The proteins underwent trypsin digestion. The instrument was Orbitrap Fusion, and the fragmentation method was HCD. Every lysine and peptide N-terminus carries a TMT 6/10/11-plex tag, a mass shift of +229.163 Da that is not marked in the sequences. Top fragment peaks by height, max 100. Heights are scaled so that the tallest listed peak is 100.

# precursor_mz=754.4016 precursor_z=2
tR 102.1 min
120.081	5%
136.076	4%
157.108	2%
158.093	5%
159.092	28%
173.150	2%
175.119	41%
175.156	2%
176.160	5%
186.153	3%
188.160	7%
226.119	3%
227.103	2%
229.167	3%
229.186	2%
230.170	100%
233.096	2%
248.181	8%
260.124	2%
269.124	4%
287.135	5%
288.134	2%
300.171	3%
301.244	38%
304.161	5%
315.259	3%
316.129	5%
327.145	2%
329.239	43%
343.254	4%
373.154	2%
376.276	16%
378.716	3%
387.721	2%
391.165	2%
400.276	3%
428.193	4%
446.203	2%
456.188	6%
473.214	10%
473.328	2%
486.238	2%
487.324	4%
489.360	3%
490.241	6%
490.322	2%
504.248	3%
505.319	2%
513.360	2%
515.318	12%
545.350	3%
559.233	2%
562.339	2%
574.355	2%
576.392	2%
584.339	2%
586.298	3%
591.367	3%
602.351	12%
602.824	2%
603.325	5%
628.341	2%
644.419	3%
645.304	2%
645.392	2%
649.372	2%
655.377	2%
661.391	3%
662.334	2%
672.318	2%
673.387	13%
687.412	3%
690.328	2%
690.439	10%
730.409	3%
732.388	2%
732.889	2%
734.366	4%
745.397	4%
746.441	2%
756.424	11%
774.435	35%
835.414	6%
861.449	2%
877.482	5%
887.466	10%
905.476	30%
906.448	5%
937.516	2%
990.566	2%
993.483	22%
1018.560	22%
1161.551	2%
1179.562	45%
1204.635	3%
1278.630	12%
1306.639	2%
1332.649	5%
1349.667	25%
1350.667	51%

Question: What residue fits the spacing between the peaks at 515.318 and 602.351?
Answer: The gap comes to 87.033. The residue that fits is serine (S), residue mass 87.032.

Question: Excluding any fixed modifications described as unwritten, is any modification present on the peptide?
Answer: No modifications to list.

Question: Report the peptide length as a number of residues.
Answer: 10 residues in total.

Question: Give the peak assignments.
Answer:
175.119 → y1+
304.161 → y2+
490.241 → y3+
603.325 → y4+
734.366 → y5+
835.414 → y6+
906.448 → y7+
993.483 → y8+
1179.562 → y9+
329.239 → b1+
515.318 → b2+
602.351 → b3+
673.387 → b4+
774.435 → b5+
905.476 → b6+
1018.560 → b7+
1204.635 → b8+
157.108 → y1-H2O+
158.093 → y1-NH3+
287.135 → y2-NH3+
473.214 → y3-NH3+
586.298 → y4-NH3+
1161.551 → y9-H2O+
584.339 → b3-H2O+
655.377 → b4-H2O+
756.424 → b5-H2O+
887.466 → b6-H2O+
301.244 → a1+
487.324 → a2+
574.355 → a3+
645.392 → a4+
746.441 → a5+
877.482 → a6+
990.566 → a7+
745.397 → precursor-H2O++
233.096 → int(TM)
260.124 → int(SAT)
288.134 → int(WE-CO)
300.171 → int(LW)
316.129 → int(WE)
391.165 → int(SATM)
446.203 → int(WSAT)
159.092 → imm. W
230.170 → cleaved tag

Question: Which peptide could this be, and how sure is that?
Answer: VWSATMLWER
Confidence in the match: 0.99

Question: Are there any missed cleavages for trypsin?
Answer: None were missed.

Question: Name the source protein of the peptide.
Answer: MIP05539p (Dmel\CG31195, Q8IN49), residues 540 to 549.

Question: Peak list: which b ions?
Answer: b1, b2, b3, b4, b5, b6, b7 and b8.